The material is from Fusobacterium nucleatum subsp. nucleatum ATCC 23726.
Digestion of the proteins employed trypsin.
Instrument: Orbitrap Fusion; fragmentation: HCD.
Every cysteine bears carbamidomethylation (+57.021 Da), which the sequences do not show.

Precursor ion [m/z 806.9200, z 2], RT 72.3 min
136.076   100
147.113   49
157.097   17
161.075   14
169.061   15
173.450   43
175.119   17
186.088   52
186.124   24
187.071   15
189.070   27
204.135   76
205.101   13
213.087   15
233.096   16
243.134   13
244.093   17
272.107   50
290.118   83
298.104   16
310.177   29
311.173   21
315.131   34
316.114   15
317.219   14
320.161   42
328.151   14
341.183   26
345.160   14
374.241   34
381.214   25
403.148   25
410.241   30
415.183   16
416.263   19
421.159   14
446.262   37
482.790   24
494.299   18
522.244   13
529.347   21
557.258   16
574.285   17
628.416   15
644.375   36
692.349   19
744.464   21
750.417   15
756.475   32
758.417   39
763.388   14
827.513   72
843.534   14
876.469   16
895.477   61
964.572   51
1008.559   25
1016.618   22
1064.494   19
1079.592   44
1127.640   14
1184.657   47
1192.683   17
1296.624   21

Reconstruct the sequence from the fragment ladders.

Precursor at m/z 806.9200 and 2+, hence neutral mass 1611.825 Da.

y series, read from the C-terminus, beginning at water plus a proton (19.018):
y1 147.113: +128.095 = K
y2 204.135: +57.022 = G
y3 317.219: +113.084 = L/I
y4 374.241: +57.022 = G
y ion 644.375: +270.134 = a gap consistent with N + R
y ion 758.417: +114.042 = N
y ion 895.477: +137.060 = H
y ion 1008.559: +113.082 = L/I
y ion 1079.592: +71.033 = A
y ion 1192.683: +113.091 = L/I
Between the last y ion and the whole peptide (MH+): 420.15 = a gap, not read here

The b series goes from the N-terminus, and its starting value is a proton (1.007):
b2 189.070: +188.063 = a gap consistent with G + M, or S + T
b3 290.118: +101.048 = T
b4 421.159: +131.041 = M
b ion 1296.624: +875.465 = a gap, not read here
Subtracting water and the last b ion from MH+: 298.20 = a gap, not read here

Sequence with mass gaps: (188.063 Da)TMLALHN(270.134 Da)GLGK. I and L are not distinguished.

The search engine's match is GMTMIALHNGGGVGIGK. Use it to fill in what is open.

GM accounts for the 188.063 gap (calc. 188.062).
GGGV accounts for the 270.134 gap (calc. 270.133).
Calculated mass 1611.823 Da; observed 1611.825 Da.

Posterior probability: 0.99
Annotated peaks: y1+ 147.113; a2+ 161.075; y2-H2O+ 186.124; b2+ 189.070; y2+ 204.135; b3-H2O+ 272.107; b3+ 290.118; y3+ 317.219; y4+ 374.241; b4-H2O+ 403.148; b4+ 421.159; y8+ 644.375; y9+ 758.417; y10+ 895.477; y11+ 1008.559; y12+ 1079.592; y13+ 1192.683; b14+ 1296.624
Looks chimeric with: KTETNPETYPDKPVNVIIAYK (3+), giving y2+ 310.177; y3+ 381.214; y4+ 494.299; b5+ 574.285; y9+ 1016.618; b9+ 1064.494